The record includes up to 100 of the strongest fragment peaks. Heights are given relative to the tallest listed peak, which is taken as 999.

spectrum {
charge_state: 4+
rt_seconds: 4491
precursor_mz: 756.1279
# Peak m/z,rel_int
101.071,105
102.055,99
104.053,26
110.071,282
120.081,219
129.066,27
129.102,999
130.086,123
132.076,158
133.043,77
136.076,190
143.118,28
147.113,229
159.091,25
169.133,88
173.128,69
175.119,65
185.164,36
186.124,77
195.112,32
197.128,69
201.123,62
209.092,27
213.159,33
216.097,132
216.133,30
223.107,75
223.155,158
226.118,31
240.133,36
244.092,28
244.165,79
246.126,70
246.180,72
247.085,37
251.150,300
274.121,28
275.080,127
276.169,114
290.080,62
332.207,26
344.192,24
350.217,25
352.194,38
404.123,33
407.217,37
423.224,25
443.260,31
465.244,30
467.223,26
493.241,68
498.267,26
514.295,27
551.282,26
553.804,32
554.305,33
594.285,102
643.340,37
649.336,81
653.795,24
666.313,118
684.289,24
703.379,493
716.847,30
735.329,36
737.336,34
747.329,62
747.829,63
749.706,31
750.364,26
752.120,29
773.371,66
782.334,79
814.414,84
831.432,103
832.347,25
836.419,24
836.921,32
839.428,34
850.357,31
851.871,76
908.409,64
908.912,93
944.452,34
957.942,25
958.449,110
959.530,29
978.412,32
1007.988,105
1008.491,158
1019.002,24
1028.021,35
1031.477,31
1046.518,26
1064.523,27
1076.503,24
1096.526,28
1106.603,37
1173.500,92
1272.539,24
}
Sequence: KSQVAELNDDDKDDEIVFKQPISC(cam)VK as its M+1 isotope - strong
PTMs: carbamidomethylation on C24 | Formula: C129H210N34O47S | Intensity explained: 45% | Backbone bonds with an ion: 15 of 25 | Source protein: MKI67 FHA domain-interacting nucleolar phosphoprotein (NIFK, Q9BYG3)
Peak labels: {"129.102": "y1-H2O", "703.379": "y6", "147.113": "y1", "120.081": "immonium F", "130.086": "y1-NH3", "958.449": "b17 2+ iso1", "101.071": "immonium Q", "831.432": "y7", "102.055": "immonium E", "908.912": "b16 2+ iso1", "814.414": "y7-NH3", "133.043": "immonium C(cam)", "851.871": "b15 2+", "246.180": "y2", "493.241": "y4", "773.371": "b20 3+", "908.409": "b16 2+", "352.194": "y6 2+", "407.217": "y7-H2O 2+", "643.340": "b6", "1106.603": "y9", "839.428": "y14 2+", "554.305": "y9 2+ iso1", "553.804": "y9 2+", "1031.477": "b18 2+", "443.260": "b4", "216.133": "b2", "959.530": "y8", "514.295": "b5", "957.942": "b17 2+", "344.192": "b3"}

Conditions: The biological material was derived from Homo sapiens. Sample details: method: strong cation exchange fractionation; extract: strong cation exchange peptide fraction; fraction: SCX fraction 5. Digest: trypsin. Peptide fragmentation: HCD.